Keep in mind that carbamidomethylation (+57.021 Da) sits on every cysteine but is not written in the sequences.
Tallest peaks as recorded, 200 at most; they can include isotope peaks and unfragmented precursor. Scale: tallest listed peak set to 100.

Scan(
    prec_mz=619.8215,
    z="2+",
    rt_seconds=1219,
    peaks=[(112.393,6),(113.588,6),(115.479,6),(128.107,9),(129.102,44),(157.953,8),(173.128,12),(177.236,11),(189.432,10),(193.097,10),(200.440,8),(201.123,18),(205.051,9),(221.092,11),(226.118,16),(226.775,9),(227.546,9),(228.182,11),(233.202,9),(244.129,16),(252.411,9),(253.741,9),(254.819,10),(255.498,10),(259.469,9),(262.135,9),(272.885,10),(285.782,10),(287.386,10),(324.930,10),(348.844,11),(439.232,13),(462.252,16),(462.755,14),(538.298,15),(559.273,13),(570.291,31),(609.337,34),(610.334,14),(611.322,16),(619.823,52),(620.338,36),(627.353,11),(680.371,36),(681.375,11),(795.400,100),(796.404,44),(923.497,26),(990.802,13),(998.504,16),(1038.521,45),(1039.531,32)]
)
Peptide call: VTDKDAAVYTR
Certainty: very strong, 99%
Monoisotopic mass: 1237.6303 Da | Matched intensity: 57% | Cleavages seen: 8 of 10 | Organism: Flavobacterium johnsoniae | Observed mass: 1237.628 Da
Peak assignments: y7+ 795.40; prec++ 619.82; y9+ 1038.52; y7+ 13C 796.40; y6+ 680.37; y5+ 609.34; y9+ 13C 1039.53; y10++ 570.29; y8+ 923.50; b2+ 201.12; y8++ 462.25; DK internal 244.13; y4+ 538.30; y8++ 13C 462.76; y3+ 439.23; b5+ 559.27; a2+ 173.13; y6+ 13C 681.38

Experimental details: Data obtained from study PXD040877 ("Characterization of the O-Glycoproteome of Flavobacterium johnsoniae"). The sample material stems from Flavobacterium johnsoniae UW101. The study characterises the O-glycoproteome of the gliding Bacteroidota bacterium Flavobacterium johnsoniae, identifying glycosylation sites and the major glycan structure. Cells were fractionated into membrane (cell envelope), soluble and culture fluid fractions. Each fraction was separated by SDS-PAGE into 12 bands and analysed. The sample: strain: UW101; extract: SDS-PAGE gel bands, trypsin digest. Proteins were subjected to digestion with trypsin. Acquisition was done on Orbitrap Fusion Lumos.